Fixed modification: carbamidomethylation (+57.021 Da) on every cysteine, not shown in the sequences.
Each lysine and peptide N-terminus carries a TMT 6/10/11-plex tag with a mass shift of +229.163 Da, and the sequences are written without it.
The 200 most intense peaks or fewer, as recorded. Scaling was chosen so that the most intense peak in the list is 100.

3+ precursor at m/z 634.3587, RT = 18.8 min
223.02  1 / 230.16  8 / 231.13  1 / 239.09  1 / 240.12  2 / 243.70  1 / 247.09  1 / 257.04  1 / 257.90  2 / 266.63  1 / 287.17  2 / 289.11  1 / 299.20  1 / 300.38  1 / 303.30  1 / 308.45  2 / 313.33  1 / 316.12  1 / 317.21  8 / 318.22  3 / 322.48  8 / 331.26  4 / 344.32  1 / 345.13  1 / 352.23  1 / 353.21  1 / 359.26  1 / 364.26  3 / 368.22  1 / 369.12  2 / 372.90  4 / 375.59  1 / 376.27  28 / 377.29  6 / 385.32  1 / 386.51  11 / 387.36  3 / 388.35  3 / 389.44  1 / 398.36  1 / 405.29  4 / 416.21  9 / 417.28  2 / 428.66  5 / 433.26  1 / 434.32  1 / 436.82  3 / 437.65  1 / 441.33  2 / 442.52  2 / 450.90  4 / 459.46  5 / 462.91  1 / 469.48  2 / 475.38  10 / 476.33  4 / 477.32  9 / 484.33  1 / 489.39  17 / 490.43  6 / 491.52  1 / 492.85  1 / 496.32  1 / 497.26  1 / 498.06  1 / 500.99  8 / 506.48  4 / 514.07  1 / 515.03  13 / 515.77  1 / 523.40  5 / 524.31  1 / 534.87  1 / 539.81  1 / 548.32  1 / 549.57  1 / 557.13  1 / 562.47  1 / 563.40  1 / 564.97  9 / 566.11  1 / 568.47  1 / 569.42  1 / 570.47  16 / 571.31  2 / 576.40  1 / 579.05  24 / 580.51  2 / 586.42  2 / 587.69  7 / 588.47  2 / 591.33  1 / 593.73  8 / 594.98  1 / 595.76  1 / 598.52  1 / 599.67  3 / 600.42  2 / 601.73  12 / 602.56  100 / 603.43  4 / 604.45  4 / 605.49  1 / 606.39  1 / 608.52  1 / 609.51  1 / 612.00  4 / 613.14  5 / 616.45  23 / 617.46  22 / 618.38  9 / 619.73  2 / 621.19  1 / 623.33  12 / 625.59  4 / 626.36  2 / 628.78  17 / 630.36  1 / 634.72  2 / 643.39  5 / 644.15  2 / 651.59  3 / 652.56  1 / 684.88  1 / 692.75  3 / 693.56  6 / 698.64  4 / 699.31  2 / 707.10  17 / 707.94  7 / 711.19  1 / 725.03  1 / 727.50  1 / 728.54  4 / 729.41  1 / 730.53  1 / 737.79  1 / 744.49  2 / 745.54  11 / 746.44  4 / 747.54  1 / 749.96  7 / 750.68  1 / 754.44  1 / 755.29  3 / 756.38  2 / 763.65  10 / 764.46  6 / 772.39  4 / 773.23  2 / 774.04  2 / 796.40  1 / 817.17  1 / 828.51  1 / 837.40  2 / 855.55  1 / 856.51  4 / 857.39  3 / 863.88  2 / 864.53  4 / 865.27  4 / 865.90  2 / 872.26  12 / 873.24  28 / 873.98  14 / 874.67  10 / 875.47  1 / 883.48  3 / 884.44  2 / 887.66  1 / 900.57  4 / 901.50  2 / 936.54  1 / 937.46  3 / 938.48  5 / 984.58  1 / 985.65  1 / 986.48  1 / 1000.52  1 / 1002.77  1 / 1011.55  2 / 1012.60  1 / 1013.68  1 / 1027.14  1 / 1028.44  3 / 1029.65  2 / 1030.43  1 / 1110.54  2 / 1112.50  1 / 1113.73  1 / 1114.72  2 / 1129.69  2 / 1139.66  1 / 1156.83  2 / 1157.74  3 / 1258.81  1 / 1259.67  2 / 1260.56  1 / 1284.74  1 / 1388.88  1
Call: RQEEQQQQQLK - 0.99
Formula: C74[13C]8H139N23[15N]2O26
Precursor error: +0.6 ppm
Source protein: Leiomodin-3 (Lmod3, E9QA62)
Organism: Mus musculus
Observed mass: 1900.054 Da
Annotation: 376.27 y1, 579.05 b7 2+, 617.46 y3, 707.10 b9 2+, 489.39 y2, 628.78 precursor-H2O 3+, 515.03 b6 2+, 745.54 y4, 763.65 b10 2+, 618.38 y3 isotope, 322.48 b3 2+, 490.43 y2 isotope, 377.29 y1 isotope, 643.39 b3, 900.57 b5, 746.44 y4 isotope, 450.90 b5 2+, 772.39 b4, 600.42 y3-NH3, 1129.69 y7, 901.50 b5 isotope

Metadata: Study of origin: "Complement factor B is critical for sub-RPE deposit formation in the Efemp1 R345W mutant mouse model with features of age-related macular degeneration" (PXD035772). The sample under study is from Mus musculus. Proteins were cut into peptides with trypsin. Instrument: Orbitrap Fusion Lumos (fragmentation by CID). Expect fragment mass errors of up to 0.5 m/z.